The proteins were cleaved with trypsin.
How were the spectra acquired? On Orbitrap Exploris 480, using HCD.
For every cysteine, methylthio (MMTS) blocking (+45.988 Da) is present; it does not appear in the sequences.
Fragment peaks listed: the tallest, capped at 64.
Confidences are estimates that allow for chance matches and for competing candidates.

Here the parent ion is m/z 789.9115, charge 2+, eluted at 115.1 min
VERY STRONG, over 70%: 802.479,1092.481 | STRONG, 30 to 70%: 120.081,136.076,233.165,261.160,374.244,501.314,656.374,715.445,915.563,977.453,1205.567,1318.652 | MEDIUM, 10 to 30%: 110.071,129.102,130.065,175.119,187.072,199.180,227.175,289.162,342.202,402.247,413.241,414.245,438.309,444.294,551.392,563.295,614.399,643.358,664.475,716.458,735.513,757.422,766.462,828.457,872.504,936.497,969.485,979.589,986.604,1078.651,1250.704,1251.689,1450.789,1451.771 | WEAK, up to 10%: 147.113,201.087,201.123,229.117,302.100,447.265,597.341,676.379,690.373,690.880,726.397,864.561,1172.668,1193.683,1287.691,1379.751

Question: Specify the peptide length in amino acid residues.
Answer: A total of 14 residues.

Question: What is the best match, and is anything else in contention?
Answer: FILLDCATPDAVVR - 0.99

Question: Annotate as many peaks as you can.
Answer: 120.081 Imm-F, 175.119 y1, 233.165 a2, 261.160 b2, 342.202 LLD internal, 374.244 b3, 444.294 y4, 656.374 y6, 757.422 y7, 828.457 y8, 977.453 y9, 1092.481 y10, 1205.567 y11, 1318.652 y12

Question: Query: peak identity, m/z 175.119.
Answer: Peak m/z 175.119 -> y1: the last residue (R), charge 1+.

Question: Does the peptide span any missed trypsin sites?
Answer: Count: 0.

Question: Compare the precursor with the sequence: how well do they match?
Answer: The error is +8.8 ppm, given a calculated m/z of 789.9046.

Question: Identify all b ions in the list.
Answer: b2 and b3.